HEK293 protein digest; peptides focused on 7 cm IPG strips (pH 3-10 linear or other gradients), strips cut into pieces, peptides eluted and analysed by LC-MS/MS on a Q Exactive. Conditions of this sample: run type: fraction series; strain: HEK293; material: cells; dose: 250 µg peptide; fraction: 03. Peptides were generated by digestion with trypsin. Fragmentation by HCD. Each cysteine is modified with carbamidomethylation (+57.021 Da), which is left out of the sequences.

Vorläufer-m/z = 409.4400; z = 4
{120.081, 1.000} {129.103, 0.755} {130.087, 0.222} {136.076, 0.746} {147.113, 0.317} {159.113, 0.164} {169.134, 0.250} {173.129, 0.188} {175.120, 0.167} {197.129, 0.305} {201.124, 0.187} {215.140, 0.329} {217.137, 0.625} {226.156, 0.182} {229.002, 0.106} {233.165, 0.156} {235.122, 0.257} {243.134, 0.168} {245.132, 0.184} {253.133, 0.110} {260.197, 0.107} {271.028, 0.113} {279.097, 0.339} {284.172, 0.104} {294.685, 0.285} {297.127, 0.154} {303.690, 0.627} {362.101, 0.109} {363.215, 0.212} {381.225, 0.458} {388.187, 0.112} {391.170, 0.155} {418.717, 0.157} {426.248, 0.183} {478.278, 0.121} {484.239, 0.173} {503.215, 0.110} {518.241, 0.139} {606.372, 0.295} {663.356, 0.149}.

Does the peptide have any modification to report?
No, none to report.

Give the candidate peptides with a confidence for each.
EIYDFMDDPKPHK
Estimated confidence: very likely, 90%

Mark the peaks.
Imm-F 120.08 | y1-H2O 129.10 | Imm-Y 136.08 | y5(2+) 303.69 | y3 381.23 | internal-YD 279.10 | a2 215.14 | y1 147.11 | y5 606.37 | y1-NH3 130.09 | y3-H2O 363.22 | internal-PK 226.16 | y8(2+) 484.24 | b2 243.13 | y7(2+) 418.72 | b3-H2O 388.19 | b4-H2O 503.22 | internal-MDD 362.10 | y2 284.17

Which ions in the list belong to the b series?
b2.